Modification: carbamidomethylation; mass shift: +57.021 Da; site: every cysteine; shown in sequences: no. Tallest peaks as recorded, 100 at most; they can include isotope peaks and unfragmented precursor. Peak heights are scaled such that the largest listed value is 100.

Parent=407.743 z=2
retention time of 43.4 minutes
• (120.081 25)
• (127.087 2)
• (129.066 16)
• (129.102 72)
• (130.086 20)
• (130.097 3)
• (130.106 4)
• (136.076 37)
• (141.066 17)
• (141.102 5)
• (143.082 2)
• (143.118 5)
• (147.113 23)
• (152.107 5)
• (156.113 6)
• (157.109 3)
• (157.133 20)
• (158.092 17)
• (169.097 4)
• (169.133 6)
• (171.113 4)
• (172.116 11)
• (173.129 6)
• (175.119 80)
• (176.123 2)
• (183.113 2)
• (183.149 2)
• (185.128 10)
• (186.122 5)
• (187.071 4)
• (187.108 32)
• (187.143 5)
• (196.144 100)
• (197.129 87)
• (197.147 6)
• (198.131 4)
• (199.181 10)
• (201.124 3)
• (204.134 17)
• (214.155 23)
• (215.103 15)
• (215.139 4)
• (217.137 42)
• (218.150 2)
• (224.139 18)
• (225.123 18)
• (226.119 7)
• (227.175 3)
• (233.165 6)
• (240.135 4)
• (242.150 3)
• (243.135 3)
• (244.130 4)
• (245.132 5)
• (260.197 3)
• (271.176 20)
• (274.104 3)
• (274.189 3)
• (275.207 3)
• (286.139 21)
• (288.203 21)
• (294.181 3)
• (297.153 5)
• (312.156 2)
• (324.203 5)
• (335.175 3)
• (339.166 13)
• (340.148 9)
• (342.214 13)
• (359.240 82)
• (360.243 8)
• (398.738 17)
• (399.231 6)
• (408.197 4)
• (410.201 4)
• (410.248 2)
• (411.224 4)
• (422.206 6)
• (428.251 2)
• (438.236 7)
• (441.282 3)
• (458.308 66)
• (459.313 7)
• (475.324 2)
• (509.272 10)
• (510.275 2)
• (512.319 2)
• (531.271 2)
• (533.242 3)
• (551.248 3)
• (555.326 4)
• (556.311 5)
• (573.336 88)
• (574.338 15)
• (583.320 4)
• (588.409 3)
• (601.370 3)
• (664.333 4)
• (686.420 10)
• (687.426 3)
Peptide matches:
#1 QLDVAIR | 0.99
Bond coverage: 6 of 6
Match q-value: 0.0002
Protein: TPR domain protein (TDE_2672, Q73JA3)
Precursor neutral mass: 813.471 Da
Order not fixed by the main ion series: none
Peak identities: y1 175.119, y2 288.203, y3 359.240, y4 458.308, y5 573.336, y6 686.420, b2 242.150, y1-H2O 157.109, y1-NH3 158.092, y2-NH3 271.176, y3-NH3 342.214, y4-NH3 441.282, y5-H2O 555.326, y5-NH3 556.311, b2-H2O 224.139, b2-NH3 225.123, b3-H2O 339.166, b3-NH3 340.148, b4-H2O 438.236, b5-H2O 509.272, a2 214.155, p-H2O 2+ 398.738, p-NH3 2+ 399.231, internal VA-CO 143.118, internal AI-CO 157.133, internal VA 171.113, internal AI 185.128, internal DV-CO 187.108, internal DV 215.103, internal DVA 286.139, y1 isotope 176.123, y3 isotope 360.243, y4 isotope 459.313, b5-H2O isotope 510.275, y5 isotope 574.338, y6 isotope 687.426
Likely interfering peptide: QLADKLESMGK (3+, m/z 407.22): y1 147.113, y2 204.134, y3 335.175, y4 422.206, y5 551.248, y6 664.333

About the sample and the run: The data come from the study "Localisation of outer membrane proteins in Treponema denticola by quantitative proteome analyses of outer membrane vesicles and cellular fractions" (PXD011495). This sample is of Treponema denticola ATCC 35405 origin. The digest was prepared with trypsin. Measurements were performed with Q Exactive as the instrument.